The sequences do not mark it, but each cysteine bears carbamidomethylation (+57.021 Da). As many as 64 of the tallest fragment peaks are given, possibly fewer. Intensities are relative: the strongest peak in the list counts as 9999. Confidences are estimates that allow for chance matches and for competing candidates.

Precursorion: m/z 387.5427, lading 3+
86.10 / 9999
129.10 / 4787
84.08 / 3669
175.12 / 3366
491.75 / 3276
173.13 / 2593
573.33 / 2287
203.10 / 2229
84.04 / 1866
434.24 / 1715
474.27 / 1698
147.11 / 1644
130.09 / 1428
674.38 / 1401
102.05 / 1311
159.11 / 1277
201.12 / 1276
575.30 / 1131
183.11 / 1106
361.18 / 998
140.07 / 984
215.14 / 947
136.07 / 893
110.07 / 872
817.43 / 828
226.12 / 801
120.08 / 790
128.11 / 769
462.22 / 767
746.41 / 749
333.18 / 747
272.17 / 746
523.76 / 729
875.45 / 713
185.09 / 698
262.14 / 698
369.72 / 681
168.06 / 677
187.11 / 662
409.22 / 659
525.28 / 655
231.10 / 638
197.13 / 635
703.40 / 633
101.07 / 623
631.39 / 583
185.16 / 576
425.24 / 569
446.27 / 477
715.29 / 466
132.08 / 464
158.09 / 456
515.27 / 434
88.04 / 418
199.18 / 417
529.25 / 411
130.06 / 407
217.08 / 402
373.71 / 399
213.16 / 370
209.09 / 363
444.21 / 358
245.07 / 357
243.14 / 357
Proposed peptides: {"TEINKLEADK": "99%"}
Theoretical neutral mass: 1159.6085 Da; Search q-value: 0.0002; Source protein: V-type proton ATPase subunit C (MEDL_39104, A0A8S3T543); Organism: Mytilus edulis; Observed mass: 1159.606 Da; Order not shown by the fragments: T1-E2
Fragment ions:
ion	m/z
y1+	147.11
y2+	262.14
y3+	333.18
y4+	462.22
y5+	575.30
y6+	703.40
y7+	817.43
y7++	409.22
b2+	231.10
y1-H2O+	129.10
y1-NH3+	130.09
y4-H2O+	444.21
a2+	203.10
Imm-E-H2O	84.04
Imm-K-NH3	84.08
Imm-L/I	86.10
Imm-D	88.04
Imm-E	102.05

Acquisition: Organism(s): Mytilus edulis. The sample: material: digestive gland mitochondria; extract: phosphoprotein enrichment; treatment: normoxic control. The protein sample was treated with trypsin for digestion. The measurements were made on Q Exactive.